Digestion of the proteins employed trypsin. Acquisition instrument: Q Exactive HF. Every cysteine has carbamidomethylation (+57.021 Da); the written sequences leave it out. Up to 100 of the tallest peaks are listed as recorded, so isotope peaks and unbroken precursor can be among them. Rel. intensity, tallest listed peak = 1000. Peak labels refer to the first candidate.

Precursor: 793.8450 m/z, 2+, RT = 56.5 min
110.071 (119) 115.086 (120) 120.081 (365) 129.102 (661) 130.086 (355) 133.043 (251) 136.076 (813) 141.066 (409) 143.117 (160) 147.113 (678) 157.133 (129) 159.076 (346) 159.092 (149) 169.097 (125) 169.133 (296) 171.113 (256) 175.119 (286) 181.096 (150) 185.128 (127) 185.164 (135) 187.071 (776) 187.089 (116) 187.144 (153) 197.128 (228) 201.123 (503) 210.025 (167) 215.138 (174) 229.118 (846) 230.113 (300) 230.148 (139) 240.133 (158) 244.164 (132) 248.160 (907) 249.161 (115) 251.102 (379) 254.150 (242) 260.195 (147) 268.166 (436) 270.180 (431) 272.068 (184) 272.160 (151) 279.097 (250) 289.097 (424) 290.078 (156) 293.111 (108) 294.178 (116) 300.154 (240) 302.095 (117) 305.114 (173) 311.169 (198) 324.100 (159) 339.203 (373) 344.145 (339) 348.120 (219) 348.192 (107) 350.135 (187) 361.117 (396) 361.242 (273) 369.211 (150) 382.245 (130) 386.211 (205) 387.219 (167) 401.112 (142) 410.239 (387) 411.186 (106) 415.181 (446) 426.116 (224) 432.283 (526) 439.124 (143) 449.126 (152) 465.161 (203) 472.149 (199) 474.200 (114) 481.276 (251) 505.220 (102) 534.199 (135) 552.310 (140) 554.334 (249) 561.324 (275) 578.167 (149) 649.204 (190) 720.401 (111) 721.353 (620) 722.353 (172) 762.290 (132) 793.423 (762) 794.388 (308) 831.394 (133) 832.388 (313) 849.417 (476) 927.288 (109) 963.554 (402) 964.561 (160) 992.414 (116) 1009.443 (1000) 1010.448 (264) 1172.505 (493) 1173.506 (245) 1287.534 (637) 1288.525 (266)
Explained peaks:
ion	m/z
y1	147.113
y2	248.160
y3	361.242
y4	432.283
y5	561.324
y6	721.353
y7	849.417
y8	1009.443
y8^2	505.220
y9	1172.505
y10	1287.534
b2	187.071
b3	300.154
b4	415.181
y1-H2O	129.102
y1-NH3	130.086
y2-H2O	230.148
y7-H2O	831.394
y7-NH3	832.388
y8-NH3	992.414
a2	159.076
a3	272.160
int DID	344.145
int CEA	361.117
int DYC	439.124
int CQC	449.126
int CEAL	474.200
int CQCE	578.167
imm(C(cam))	133.043
imm(Y)	136.076
y2 isotope	249.161
y6 isotope	722.353
y8 isotope	1010.448
y9 isotope	1173.506
Hits:
* ADIDYCQCEALTK (0.99)
Mods: only the fixed ones
Precursor mass error: +0.1 ppm
Intensity explained: 46%
Cleavages seen: 11 of 12
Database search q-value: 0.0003
Stretches of unproven order: A1-D2